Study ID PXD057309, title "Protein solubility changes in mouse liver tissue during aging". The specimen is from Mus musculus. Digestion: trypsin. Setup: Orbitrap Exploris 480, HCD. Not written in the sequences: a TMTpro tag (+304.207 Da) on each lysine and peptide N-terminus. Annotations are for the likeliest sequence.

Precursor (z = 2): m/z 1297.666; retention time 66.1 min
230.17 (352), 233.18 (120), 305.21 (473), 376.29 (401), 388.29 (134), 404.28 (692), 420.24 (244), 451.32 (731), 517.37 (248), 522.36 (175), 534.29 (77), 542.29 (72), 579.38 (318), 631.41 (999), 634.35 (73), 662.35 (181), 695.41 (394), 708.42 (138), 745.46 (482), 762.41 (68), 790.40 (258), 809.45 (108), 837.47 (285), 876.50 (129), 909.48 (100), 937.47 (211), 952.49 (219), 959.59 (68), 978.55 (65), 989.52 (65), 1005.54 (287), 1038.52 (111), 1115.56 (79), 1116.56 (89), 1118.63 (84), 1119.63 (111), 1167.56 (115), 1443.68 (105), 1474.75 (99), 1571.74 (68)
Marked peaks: 451.32 y1 +K, 695.41 y3 +PM[Oxidation], 809.45 y4 +N, 420.24 b1 +D, 534.29 b3 +GG, 662.35 b4 +Q, 790.40 b5 +Q, 937.47 b6 +F, 1038.52 b7 +T, 1167.56 b8 +E, 1443.68 b10 +EF, 1571.74 b11 +Q, 631.41 y3-64, 745.46 y4-64, 959.59 y6-64, 634.35 a4, 762.41 a5, 909.48 a6, 305.21 intact tag
Sequence: DGGQQFTEEFQTLNPM[Oxidation]K [0.99]
Elemental formula: C101[13C]14H178N24[15N]4O37S | Species: Mus musculus | Stretches of unproven order: E9-F10, T12-L13, P15-M16